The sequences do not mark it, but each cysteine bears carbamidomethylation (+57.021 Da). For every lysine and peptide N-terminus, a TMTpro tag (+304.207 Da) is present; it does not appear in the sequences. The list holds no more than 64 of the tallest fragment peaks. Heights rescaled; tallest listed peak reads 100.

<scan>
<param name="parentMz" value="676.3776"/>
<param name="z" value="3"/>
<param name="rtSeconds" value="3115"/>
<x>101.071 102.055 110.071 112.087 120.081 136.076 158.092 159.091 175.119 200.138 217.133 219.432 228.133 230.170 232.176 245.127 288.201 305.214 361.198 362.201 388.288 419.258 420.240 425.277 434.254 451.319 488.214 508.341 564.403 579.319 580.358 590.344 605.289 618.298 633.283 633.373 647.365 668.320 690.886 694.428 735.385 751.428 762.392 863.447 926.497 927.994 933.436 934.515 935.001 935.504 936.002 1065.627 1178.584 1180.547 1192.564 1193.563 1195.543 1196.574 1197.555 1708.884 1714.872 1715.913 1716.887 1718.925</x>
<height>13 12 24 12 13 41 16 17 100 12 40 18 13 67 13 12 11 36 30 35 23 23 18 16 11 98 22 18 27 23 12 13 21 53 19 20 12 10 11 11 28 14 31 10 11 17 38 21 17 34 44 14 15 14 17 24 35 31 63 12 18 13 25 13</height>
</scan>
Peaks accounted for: {"y1": 175.119, "y2": 288.201, "y4^2": 425.277, "y6": 1065.627, "y8^2": 633.373, "y9^2": 690.886, "b1": 419.258, "b3": 647.365, "b4": 762.392, "b5": 863.447, "b8": 1178.584, "y1-17": 158.092, "E immonium": 102.055, "R-17 immonium": 112.087, "cleaved tag": 305.214}
Top candidate: NLDDTVTDEKLR
Conf.: 0.99
PTMs: only the fixed ones | Calculated mass: 2026.1192 Da | Precursor mass error: -4.0 ppm | Bond coverage: 8 of 11 | Neutral mass: 2026.111 Da | Stretches of unproven order: L2-D3, T7-D8, E9-K10

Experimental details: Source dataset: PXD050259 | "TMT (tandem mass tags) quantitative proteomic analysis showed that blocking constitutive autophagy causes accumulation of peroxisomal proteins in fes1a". Source organism: Arabidopsis thaliana. Sample conditions: material: seedlings; medium: MS solid medium. The peptides come from proteins digested with trypsin. Instrument = Q Exactive HF; fragmentation = HCD.